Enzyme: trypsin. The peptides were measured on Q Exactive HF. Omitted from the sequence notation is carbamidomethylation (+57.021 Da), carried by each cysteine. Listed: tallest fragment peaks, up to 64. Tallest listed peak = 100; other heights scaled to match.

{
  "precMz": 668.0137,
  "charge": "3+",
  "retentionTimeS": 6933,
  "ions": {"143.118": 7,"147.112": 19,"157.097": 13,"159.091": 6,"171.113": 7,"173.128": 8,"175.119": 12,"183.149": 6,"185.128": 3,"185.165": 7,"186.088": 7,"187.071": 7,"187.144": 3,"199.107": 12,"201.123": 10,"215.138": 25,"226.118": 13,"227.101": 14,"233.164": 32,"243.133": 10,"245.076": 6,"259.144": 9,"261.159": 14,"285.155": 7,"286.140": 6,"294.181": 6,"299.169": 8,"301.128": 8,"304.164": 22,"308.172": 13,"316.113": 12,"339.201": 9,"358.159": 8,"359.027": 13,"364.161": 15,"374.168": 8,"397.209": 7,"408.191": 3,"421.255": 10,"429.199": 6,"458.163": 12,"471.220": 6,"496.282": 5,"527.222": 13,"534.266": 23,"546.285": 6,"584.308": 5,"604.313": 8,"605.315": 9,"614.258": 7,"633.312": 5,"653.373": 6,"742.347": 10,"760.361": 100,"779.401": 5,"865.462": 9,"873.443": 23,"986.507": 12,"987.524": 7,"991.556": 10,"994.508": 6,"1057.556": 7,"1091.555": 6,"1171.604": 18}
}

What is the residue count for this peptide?
It contains 18 residues.

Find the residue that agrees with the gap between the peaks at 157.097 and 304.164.
Gap 147.067: phenylalanine (F), residue mass 147.068.

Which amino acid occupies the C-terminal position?
Lysine (K).

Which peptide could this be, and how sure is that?
* GVFLEDAVNALIPEHYSK - secure, 99%

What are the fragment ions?
y(1) (147.112) | b(2) (157.097) | y(3)++ (199.107) | internal AVN (285.155) | internal DAV (286.140) | internal NAL (299.169) | b(3) (304.164) | internal EDA (316.113) | internal LED (358.159) | internal PEH (364.161) | y(3) (397.209) | internal LEDA (429.199) | internal PEHY (527.222) | y(4) (534.266) | b(5) (546.285) | internal PEHYS (614.258) | y(6)-H2O (742.347) | y(6) (760.361) | y(7) (873.443) | y(9) (1057.556) | y(10) (1171.604)

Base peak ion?
Peak m/z 760.361 -> y(6): the last 6 residues (PEHYSK), charge 1+.

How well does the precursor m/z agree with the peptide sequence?
Since the calculated m/z is 668.0142, the error works out to -0.7 ppm.

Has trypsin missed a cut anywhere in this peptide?
None were missed.